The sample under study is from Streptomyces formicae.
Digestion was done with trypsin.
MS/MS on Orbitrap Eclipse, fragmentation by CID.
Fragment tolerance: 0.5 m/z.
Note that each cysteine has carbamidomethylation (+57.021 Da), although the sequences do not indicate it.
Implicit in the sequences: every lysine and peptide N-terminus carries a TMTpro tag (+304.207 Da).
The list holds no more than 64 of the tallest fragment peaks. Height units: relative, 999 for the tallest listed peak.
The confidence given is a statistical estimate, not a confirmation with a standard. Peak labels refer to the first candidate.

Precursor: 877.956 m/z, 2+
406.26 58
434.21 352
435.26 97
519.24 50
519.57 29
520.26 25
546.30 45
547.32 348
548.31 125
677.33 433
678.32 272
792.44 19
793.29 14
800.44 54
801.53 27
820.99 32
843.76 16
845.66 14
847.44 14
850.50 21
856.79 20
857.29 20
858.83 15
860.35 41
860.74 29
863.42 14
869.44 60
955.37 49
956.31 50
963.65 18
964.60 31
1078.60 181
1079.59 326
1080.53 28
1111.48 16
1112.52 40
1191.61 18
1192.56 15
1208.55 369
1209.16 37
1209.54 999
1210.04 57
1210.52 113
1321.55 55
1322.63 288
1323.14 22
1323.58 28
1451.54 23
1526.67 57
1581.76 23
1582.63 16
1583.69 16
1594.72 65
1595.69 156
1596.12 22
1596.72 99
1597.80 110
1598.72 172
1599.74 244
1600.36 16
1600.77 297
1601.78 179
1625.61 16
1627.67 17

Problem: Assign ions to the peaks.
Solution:
1209.54	b8
677.33	y7
1208.55	y12
434.21	b1
547.32	b2
1078.60	b7
548.31	b2+i
435.26	b1+i
406.26	a1
1321.55	y13
800.44	b5
955.37	y9
546.30	y6
801.53	b5+i

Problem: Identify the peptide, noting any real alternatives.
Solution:
* EIPGVYDMGGGLSR | very strong